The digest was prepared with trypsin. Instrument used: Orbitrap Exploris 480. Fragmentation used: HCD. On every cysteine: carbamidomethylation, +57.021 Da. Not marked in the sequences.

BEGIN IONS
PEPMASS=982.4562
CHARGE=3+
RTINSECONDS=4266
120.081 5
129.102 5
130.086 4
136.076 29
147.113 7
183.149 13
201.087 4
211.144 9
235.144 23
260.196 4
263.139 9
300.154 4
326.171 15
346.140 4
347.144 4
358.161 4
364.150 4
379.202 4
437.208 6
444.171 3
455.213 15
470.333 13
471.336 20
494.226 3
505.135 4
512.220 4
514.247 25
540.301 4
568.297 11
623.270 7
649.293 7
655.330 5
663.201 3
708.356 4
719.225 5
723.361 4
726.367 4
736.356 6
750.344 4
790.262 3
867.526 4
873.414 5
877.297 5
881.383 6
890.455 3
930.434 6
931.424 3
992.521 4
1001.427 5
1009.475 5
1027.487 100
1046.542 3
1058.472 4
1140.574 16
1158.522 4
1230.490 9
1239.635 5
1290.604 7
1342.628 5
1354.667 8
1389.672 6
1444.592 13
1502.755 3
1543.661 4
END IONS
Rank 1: VYPLDELSACDGGDVDVIPGHIEDTMK (prob. 99%)
Mods: only the fixed ones
Monoisotopic mass: 2944.3470 Da
Precursor error: -0.1 ppm
Bond coverage: 13 of 26
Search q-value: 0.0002
Measured neutral mass: 2944.347 Da
Peak identities: 147.113 (y(1)), 379.202 (y(3)), 494.226 (y(4)), 623.270 (y(5)), 736.356 (y(6)), 873.414 (y(7)), 437.208 (y(7)^2), 930.434 (y(8)), 1027.487 (y(9)), 514.247 (y(9)^2), 1140.574 (y(10)), 1239.635 (y(11)), 1354.667 (y(12)), 1058.472 (y(20)^2), 263.139 (b(2)), 129.102 (y(1)-H2O), 130.086 (y(1)-NH3), 1009.475 (y(9)-H2O), 235.144 (a(2)), 183.149 (int PL-CO), 211.144 (int PL), 326.171 (int PLD), 358.161 (int LDE), 455.213 (int PLDE), 568.297 (int PLDEL), 649.293 (int PGHIED), 655.330 (int PLDELS), 136.076 (imm(Y))